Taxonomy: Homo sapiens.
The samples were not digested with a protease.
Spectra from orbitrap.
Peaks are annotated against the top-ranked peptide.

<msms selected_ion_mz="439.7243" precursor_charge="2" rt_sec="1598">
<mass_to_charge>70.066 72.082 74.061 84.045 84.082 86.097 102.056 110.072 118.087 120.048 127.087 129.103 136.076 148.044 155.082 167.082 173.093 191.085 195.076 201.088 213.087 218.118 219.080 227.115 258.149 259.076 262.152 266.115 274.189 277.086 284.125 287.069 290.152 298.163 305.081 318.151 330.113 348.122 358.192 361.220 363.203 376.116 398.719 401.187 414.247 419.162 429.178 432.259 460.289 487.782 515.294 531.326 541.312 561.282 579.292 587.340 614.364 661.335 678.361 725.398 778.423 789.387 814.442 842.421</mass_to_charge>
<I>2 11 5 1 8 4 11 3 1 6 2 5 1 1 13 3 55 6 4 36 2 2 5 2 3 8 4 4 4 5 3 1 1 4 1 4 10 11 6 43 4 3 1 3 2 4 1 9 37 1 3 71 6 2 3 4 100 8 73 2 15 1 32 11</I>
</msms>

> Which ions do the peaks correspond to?
- 118.087: y_1
- 274.189: y_2
- 361.220: y_3
- 460.289: y_4
- 531.326: y_5
- 678.361: y_6
- 201.088: b_2
- 348.122: b_3
- 419.162: b_4
- 614.364: y_6-CH4SO
- 661.335: y_6-NH3
- 789.387: y_7-H2O
- 284.125: b_3-CH4SO
- 330.113: b_3-H2O
- 173.093: a_2
- 191.085: int(M(ox)A-CO)
- 219.080: int(M(ox)A)
- 259.076: int(EM(ox)-H2O)
- 277.086: int(EM(ox))
- 318.151: int(M(ox)AV)
- 414.247: int(AVSR)
- 72.082: imm(V)
- 84.045: imm(E-H2O)
- 102.056: imm(E)

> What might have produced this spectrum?
1. AEM(ox)AVSRV, probability 99%

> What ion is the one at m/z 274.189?
m/z 274.189: y_2, the last 2 residues (RV), charge 1+.

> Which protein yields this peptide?
Uncharacterized protein KIAA0930 (KIAA0930, Q6ICG6), residues 254 to 261.

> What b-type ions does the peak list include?
b2, b3 and b4.

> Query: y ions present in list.
y1, y2, y3, y4, y5 and y6.